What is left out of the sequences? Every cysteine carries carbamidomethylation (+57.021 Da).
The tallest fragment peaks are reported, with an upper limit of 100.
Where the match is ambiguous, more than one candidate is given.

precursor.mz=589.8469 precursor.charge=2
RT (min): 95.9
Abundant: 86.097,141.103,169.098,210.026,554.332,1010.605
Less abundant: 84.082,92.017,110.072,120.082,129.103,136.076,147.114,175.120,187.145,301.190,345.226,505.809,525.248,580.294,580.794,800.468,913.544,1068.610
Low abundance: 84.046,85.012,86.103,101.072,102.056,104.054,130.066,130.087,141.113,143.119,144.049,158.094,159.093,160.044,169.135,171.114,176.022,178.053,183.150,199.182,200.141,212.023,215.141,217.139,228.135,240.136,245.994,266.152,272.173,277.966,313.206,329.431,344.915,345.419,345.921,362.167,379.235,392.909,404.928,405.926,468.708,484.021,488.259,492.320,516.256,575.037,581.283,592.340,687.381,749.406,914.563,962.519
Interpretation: APPLLNLDGIR
Conf.: 99%
Lower-ranked matches: none
Mods: none
Elemental formula: C53H91N15O15
Monoisotopic mass: 1177.6819 Da
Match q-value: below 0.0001
Observed mass: 1177.679 Da
Peak labels: 86.10 imm(L/I) | 141.10 a2 | 143.12 internal GI-CO | 158.09 y1-NH3 | 169.10 b2 | 171.11 internal GI | 175.12 y1 | 200.14 internal LN-CO | 228.14 internal LN | 266.15 b3 | 345.23 y3 | 379.24 b4 | 492.32 b5 | 505.81 y9 2+ | 554.33 y10 2+ | 687.38 y6 | 800.47 y7 | 913.54 y8 | 1010.61 y9

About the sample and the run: Enzyme: trypsin. The instrument in this experiment was Q Exactive.